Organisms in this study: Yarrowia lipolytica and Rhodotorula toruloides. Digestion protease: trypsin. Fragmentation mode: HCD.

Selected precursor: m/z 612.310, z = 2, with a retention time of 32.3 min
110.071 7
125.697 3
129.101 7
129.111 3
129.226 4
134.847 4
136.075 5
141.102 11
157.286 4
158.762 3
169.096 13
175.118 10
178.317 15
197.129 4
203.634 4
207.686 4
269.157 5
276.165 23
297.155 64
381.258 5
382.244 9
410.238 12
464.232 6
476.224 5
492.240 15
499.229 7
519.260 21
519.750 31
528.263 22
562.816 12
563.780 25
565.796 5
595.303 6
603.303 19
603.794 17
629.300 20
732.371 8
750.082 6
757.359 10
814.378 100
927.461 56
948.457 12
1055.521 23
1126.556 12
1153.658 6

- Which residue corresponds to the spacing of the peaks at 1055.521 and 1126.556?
  The interval measures 71.035 and matches alanine (A), residue mass 71.037.

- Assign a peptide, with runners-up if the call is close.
  PAQIGQHSETR (99%)

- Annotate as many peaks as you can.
  110.071: immonium H, 129.111: immonium R, 141.102: a2, 169.096: b2, 175.118: y1, 269.157: a3, 276.165: y2, 297.155: b3, 382.244: a4, 410.238: b4, 464.232: y8(2+), 492.240: y4, 519.260: y9-H2O(2+), 519.750: y9-NH3(2+), 528.263: y9(2+), 563.780: y10(2+), 603.303: parent-H2O(2+), 603.794: parent-NH3(2+), 629.300: y5, 732.371: b7, 757.359: y6, 814.378: y7, 927.461: y8, 948.457: b9, 1055.521: y9, 1126.556: y10